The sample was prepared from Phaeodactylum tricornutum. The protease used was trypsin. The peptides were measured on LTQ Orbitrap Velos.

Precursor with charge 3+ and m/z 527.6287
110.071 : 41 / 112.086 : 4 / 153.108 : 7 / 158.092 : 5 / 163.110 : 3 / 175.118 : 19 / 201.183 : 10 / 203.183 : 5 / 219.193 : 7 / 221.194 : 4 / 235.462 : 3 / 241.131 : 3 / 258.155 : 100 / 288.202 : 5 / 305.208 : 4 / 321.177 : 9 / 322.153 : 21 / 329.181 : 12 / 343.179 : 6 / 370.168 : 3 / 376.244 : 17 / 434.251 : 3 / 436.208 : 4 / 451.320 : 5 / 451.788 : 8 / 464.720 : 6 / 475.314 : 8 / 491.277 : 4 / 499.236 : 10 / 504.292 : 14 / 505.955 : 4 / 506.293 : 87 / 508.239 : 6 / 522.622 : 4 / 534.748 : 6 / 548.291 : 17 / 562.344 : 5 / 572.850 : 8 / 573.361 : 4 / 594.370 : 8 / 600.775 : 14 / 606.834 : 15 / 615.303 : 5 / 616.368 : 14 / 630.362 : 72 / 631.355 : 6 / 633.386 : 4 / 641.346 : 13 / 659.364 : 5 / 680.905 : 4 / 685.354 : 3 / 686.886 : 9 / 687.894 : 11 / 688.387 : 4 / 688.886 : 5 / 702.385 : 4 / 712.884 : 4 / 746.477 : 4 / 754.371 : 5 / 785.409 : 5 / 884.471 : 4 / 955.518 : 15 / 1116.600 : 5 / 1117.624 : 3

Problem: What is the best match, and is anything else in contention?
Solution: (itraq8)-AVSALRLEDM(ox)R
Confidence: almost certain

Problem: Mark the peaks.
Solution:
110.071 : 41 unassigned / 112.086 : 4 immonium R-NH3 / 153.108 : 7 unassigned / 158.092 : 5 y1-NH3 / 163.110 : 3 unassigned / 175.118 : 19 y1 / 201.183 : 10 unassigned / 203.183 : 5 unassigned / 219.193 : 7 unassigned / 221.194 : 4 unassigned / 235.462 : 3 unassigned / 241.131 : 3 unassigned / 258.155 : 100 y2-CH4SO / 288.202 : 5 unassigned / 305.208 : 4 unassigned / 321.177 : 9 unassigned / 322.153 : 21 y2 / 329.181 : 12 unassigned / 343.179 : 6 unassigned / 370.168 : 3 unassigned / 376.244 : 17 b1 / 434.251 : 3 unassigned / 436.208 : 4 unassigned / 451.320 : 5 unassigned / 451.788 : 8 b6²⁺ / 464.720 : 6 unassigned / 475.314 : 8 b2 / 491.277 : 4 unassigned / 499.236 : 10 unassigned / 504.292 : 14 unassigned / 505.955 : 4 unassigned / 506.293 : 87 precursor-CH4SO³⁺ / 508.239 : 6 unassigned / 522.622 : 4 unassigned / 534.748 : 6 unassigned / 548.291 : 17 unassigned / 562.344 : 5 b3 / 572.850 : 8 b8²⁺ / 573.361 : 4 unassigned / 594.370 : 8 unassigned / 600.775 : 14 unassigned / 606.834 : 15 unassigned / 615.303 : 5 y5-CH4SO / 616.368 : 14 unassigned / 630.362 : 72 b9²⁺ / 631.355 : 6 unassigned / 633.386 : 4 b4 / 641.346 : 13 unassigned / 659.364 : 5 unassigned / 680.905 : 4 unassigned / 685.354 : 3 unassigned / 686.886 : 9 unassigned / 687.894 : 11 unassigned / 688.387 : 4 unassigned / 688.886 : 5 unassigned / 702.385 : 4 unassigned / 712.884 : 4 unassigned / 746.477 : 4 b5 / 754.371 : 5 unassigned / 785.409 : 5 unassigned / 884.471 : 4 unassigned / 955.518 : 15 unassigned / 1116.600 : 5 unassigned / 1117.624 : 3 unassigned

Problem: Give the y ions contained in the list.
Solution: y1 and y2.

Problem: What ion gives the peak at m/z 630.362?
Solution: m/z 630.362 is b9²⁺: the first 9 residues (AVSALRLED), charge 2+.